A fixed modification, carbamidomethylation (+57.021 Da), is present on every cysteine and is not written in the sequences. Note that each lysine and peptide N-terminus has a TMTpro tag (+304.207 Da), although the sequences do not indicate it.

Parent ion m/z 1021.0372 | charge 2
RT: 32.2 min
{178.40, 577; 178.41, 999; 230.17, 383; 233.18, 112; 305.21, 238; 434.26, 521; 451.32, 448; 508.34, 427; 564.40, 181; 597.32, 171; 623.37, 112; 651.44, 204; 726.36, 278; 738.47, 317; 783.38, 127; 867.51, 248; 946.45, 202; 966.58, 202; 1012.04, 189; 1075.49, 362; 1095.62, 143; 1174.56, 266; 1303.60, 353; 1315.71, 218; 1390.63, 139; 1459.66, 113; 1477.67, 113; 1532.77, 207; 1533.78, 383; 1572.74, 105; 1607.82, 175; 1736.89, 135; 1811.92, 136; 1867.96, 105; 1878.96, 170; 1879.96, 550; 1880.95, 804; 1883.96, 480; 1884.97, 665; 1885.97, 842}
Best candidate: EYEGYEVESSLK
Confidence: 99%
Modified residues: only the fixed ones; Precursor error: +2.4 ppm; Bonds covered: 11 of 11; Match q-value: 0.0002; Observed mass: 2040.060 Da
What each peak is:
tag ion	305.21
b1	434.26
y1	451.32
y2	564.40
b2	597.32
y3	651.44
b3	726.36
y4	738.47
b4	783.38
y5	867.51
b5	946.45
y6	966.58
prec-H2O^2	1012.04
b6	1075.49
y7	1095.62
b7	1174.56
b8	1303.60
y9	1315.71
b9	1390.63
b10-H2O	1459.66
b10	1477.67
b11-H2O	1572.74
y11	1607.82

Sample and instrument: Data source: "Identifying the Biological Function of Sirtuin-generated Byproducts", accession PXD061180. The sample under study is from Homo sapiens. Recorded for this sample: strain: HCT116; material: cell lysate; extract: soluble fraction after 48-58 °C heat gradient; multiplexed treatments: water control, O-acetyl-ADP-ribose, ADP-ribose, nicotinamide, NAD, AMP (1 mM each). Enzyme used for proteolysis: trypsin. Instrument: Orbitrap Fusion Lumos, HCD.